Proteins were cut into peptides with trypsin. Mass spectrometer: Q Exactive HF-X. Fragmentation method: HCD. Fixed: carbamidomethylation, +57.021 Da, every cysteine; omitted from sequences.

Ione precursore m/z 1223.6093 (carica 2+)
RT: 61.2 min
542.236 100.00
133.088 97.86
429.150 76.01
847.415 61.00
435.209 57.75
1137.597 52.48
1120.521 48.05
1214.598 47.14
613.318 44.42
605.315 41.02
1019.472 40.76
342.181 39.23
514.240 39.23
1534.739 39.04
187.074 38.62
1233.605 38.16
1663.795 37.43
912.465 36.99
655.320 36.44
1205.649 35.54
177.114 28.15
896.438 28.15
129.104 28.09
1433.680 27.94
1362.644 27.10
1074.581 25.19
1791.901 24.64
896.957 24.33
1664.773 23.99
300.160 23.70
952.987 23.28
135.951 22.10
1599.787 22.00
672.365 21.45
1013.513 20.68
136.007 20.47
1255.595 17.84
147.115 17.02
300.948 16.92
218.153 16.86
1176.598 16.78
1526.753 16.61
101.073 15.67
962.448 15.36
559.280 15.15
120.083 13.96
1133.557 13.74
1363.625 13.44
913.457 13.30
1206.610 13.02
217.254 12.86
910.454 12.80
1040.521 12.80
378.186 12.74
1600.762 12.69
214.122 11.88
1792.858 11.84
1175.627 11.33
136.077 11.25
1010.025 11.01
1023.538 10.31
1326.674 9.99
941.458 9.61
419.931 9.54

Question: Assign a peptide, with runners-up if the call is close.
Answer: [Gln->pyro-Glu]-QMGEIIKETAELTGDNQGLGCAK
Confidence: 90%

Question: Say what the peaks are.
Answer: 101.073 [immonium Q], 129.104 [y1-H2O], 147.115 [y1], 187.074 [int GE], 218.153 [y2], 300.160 [int GEI], 378.186 [y3], 429.150 [b4], 435.209 [y4], 514.240 [a5], 542.236 [b5], 605.315 [y6], 655.320 [b6], 847.415 [y8], 896.438 [y17²⁺], 912.465 [b8], 952.987 [y18²⁺], 962.448 [y9], 1013.513 [b9], 1019.472 [y10], 1120.521 [y11], 1214.598 [precursor-H2O²⁺], 1233.605 [y12], 1326.674 [b12], 1362.644 [y13], 1433.680 [y14], 1534.739 [y15], 1599.787 [b15], 1663.795 [y16]

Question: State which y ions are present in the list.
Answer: y1, y2, y3, y4, y6, y8, y9, y10, y11, y12, y13, y14, y15, y16, y17 and y18.

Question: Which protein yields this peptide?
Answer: UPF0210 protein BTBSAS_10170 (BTBSAS_10170, A0A1D2KX52, Brochothrix thermosphacta), residues 163 to 185.